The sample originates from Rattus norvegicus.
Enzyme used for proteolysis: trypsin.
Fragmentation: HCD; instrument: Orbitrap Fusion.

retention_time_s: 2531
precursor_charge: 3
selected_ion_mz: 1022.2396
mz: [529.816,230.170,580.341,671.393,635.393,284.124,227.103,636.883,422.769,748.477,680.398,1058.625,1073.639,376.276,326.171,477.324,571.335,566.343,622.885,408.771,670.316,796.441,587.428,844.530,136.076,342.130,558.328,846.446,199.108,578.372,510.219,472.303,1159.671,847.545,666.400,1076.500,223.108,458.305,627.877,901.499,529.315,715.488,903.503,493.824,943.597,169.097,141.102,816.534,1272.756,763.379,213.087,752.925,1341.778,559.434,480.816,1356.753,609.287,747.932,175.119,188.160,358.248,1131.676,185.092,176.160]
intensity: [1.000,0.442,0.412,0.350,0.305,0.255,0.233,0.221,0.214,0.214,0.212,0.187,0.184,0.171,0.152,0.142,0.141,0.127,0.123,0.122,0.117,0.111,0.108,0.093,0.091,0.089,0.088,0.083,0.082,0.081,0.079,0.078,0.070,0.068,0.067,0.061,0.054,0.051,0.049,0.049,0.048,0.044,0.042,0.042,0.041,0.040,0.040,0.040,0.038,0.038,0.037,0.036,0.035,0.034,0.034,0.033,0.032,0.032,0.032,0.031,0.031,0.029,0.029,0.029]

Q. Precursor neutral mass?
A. 3063.697 Da; that is (m/z − 1.00728) times 3.

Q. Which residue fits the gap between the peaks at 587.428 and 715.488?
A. The separation is 128.060, consistent with glutamine (Q) at residue mass 128.059.

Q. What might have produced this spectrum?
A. (+229.16)-K(+229.16)QEVDTLSYSVPADPEVLGTTK(+229.16), probability 0.99

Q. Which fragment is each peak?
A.
136.08: imm. Y
141.10: int PA-CO
169.10: int PA
185.09: int DP-CO
199.11: int PE-CO
213.09: int DP
227.10: int PE
230.17: cleaved tag
284.12: int PAD
326.17: int PEV
342.13: int DPE
358.25: b2 2+
376.28: y1
422.77: b3 2+
472.30: b4 2+
477.32: y2
510.22: int PADPE
529.82: b5 2+
559.43: a1
571.34: b6-H2O 2+
578.37: y3
580.34: b6 2+
587.43: b1
609.29: int PADPEV
627.88: b7-H2O 2+
635.39: y4
636.88: b7 2+
671.39: b8-H2O 2+
680.40: b8 2+
715.49: b2
748.48: y5
752.93: b9-H2O 2+
796.44: b10-H2O 2+
816.53: a3
844.53: b3
847.55: y6
903.50: b12 2+
943.60: b4
1058.63: b5
1073.64: y8
1131.68: a6
1159.67: b6
1272.76: b7
1341.78: b8-H2O
1356.75: y11

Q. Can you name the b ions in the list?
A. b1, b2, b3, b4, b5, b6, b7, b8 and b12.

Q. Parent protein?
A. Breast carcinoma-amplified sequence 1 homolog (Bcas1, Q3ZB98), residues 251 to 272.

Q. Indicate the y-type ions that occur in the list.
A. y1, y2, y3, y4, y5, y6, y8 and y11.